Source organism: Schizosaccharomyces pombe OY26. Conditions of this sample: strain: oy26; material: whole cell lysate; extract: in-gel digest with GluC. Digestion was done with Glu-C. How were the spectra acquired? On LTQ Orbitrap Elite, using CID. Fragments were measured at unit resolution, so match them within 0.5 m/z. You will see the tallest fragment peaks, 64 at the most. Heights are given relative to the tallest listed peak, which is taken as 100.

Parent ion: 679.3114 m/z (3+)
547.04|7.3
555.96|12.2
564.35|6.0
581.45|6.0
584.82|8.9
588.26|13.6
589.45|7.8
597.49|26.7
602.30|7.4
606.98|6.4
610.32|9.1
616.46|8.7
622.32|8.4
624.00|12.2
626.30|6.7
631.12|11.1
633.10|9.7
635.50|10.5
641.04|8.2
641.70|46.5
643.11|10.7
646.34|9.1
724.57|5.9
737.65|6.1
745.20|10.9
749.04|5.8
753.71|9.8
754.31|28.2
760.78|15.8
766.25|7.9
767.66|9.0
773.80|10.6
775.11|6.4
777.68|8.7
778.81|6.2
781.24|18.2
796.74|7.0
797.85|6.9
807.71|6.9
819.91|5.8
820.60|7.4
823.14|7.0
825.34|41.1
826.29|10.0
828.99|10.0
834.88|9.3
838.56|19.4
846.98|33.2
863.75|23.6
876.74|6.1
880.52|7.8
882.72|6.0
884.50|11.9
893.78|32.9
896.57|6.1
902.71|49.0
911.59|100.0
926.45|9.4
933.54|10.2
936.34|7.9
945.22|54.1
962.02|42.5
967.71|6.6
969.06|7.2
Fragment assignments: 754.31 [y6], 825.34 [y7], 926.45 [y8], 846.98 [y14++], 911.59 [y15++], 555.96 [b9++], 641.70 [b11++], 945.22 [b16++], 826.29 [y7 iso1]
Top hit: TIEWLDHNTTAAKDEYE [very high, 99%]
Mods: none
Matched intensity: 35%
Neutral mass: 2034.912 Da